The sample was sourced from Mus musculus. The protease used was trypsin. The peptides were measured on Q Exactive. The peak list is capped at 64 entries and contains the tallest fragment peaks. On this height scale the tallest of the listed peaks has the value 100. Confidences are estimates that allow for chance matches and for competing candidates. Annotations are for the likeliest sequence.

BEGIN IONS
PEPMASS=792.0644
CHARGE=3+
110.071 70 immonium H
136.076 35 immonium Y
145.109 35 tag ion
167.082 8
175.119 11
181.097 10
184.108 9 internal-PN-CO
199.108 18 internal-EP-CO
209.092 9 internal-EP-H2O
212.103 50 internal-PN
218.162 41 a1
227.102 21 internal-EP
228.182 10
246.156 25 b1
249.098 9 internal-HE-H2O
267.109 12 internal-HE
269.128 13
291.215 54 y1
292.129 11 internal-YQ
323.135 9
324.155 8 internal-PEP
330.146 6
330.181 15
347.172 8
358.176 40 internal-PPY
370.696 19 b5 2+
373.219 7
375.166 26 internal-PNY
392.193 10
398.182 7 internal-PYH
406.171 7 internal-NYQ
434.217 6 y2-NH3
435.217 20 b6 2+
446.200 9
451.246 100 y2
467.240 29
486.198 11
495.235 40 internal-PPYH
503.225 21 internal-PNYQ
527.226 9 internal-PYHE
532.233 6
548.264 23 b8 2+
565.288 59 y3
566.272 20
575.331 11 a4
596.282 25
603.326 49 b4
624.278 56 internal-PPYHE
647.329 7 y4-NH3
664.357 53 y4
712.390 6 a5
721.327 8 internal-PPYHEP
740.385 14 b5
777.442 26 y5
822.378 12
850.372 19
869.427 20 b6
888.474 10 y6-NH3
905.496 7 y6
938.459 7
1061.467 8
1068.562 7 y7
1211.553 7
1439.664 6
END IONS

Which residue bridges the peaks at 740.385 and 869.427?
The gap is 129.042, which matches glutamate (E), residue mass 129.043.

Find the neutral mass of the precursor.
By the relation M = (m/z − 1.00728) × 3, M is 2373.171 Da.

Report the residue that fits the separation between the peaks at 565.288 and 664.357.
gap=99.069; residue=valine (V); residue mass=99.068

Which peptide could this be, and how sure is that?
{"[iTRAQ4plex]-TPPYHEPEPNYQIVNC[Carbamidomethyl]K[iTRAQ4plex]": 0.99}

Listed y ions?
y1, y2, y3, y4, y5, y6 and y7.

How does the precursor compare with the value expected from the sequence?
Taking 792.0628 as the calculated m/z, the error equals +2.0 ppm.